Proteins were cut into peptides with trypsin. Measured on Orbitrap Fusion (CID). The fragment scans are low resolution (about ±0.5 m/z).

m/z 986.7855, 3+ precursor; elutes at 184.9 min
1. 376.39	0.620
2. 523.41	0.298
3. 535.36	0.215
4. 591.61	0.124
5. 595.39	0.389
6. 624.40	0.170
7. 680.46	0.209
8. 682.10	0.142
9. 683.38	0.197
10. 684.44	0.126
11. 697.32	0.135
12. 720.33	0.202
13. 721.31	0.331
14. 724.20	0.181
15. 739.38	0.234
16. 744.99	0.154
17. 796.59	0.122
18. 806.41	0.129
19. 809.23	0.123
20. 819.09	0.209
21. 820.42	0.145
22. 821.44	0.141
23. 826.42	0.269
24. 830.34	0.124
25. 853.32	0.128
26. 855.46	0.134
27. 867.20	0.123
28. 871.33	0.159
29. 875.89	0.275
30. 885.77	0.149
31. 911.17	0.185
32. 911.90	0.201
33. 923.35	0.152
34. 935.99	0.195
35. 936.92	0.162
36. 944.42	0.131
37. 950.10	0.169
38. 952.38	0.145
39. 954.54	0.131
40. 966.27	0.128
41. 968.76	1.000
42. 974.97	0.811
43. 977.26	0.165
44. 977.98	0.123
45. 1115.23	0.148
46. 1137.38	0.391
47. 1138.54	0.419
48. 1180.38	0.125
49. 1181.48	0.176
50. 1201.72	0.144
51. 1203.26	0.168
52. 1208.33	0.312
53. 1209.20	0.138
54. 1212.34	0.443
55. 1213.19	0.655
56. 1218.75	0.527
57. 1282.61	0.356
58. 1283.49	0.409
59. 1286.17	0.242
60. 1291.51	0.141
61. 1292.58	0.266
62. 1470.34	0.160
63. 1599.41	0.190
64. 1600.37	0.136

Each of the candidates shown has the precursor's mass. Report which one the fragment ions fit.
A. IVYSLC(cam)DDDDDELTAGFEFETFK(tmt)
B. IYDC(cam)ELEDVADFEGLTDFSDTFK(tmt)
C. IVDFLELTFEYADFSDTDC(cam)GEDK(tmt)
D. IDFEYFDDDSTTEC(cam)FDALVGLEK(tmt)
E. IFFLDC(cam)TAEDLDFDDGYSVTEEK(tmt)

B

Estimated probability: 0.99
Explained peaks: y1 (376.39); y2 (523.41); y3 (624.40); y4 (739.38); y5 (826.42); y8²⁺ (595.39); y10²⁺ (680.46); y11²⁺ (744.99); y13²⁺ (875.89); y14²⁺ (911.90); b7 (923.35); b9 (1137.38); b10 (1208.33); b15²⁺ (885.77); b16²⁺ (935.99); b21²⁺ (1218.75); b10 isotope (1209.20)